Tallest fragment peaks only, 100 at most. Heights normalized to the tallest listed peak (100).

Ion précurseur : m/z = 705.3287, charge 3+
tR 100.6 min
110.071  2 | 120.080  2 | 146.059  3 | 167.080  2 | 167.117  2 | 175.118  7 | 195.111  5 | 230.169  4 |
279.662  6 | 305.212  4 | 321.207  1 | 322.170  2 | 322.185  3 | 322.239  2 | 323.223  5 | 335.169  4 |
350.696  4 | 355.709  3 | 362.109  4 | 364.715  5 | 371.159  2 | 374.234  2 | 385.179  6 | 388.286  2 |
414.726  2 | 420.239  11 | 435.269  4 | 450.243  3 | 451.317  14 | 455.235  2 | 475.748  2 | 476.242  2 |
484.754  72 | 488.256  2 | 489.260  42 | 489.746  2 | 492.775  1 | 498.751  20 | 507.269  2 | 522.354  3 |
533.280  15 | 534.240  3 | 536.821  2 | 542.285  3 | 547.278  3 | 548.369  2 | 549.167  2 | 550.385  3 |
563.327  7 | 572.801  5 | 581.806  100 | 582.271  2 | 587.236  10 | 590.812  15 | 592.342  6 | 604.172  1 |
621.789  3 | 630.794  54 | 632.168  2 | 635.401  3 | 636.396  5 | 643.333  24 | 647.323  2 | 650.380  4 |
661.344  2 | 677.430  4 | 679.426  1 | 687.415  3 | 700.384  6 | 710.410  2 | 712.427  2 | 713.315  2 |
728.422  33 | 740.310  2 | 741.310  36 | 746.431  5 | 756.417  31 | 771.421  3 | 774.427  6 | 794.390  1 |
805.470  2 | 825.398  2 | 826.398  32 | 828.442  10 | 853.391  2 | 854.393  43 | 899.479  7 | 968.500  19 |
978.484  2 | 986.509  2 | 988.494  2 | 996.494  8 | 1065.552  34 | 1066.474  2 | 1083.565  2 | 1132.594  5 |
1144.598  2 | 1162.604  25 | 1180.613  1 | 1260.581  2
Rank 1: (+304.21)-DS(+79.97)PGIPPS(+79.97)AGAHQLFR
Est. probability: 0.99
Modified residues: a TMTpro tag on the N-terminus, phosphorylation on S2 and phosphorylation on S8 | Formula: C81[13C]7H139N23[15N]2O31P2 | Intensity explained: 72% | Backbone bonds with an ion: 14 of 15 | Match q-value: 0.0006
Fragment ions:
- y1 +R, 175.118
- y2 +F, 322.185
- y3 +L, 435.269
- y4 +Q, 563.327
- y5 +H, 700.384
- y5(2+), 350.696
- y6 +A, 771.421
- y7 +G, 828.442
- y7(2+), 414.726
- y8 +A, 899.479
- y8(2+), 450.243
- y9 +S(+79.97), 1066.474
- y10(2+) +P, 582.271
- y11 +P, 1260.581
- y11(2+), 630.794
- b1 +(+304.21)-D, 420.239
- b2 +S(+79.97), 587.236
- b4 +PG, 741.310
- b5 +I, 854.393
- y9-H3PO4, 968.500
- y9-H3PO4(2+), 484.754
- y10-H3PO4, 1065.552
- y10-H3PO4(2+), 533.280
- y11-H3PO4, 1162.604
- y11-H3PO4(2+), 581.806
- y11-H2O(2+), 621.789
- b2-H3PO4, 489.260
- b4-H3PO4, 643.333
- b5-H3PO4, 756.417
- a4, 713.315
- a5, 826.398
- PP-CO internal, 167.117
- PP internal, 195.111
- PPS(+79.97) internal, 362.109
- immonium H, 110.071
- immonium F, 120.080
- tag ion, 305.212

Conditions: Sample conditions: fraction: 6. Digestion of the proteins employed trypsin. Method used for fragmentation: HCD.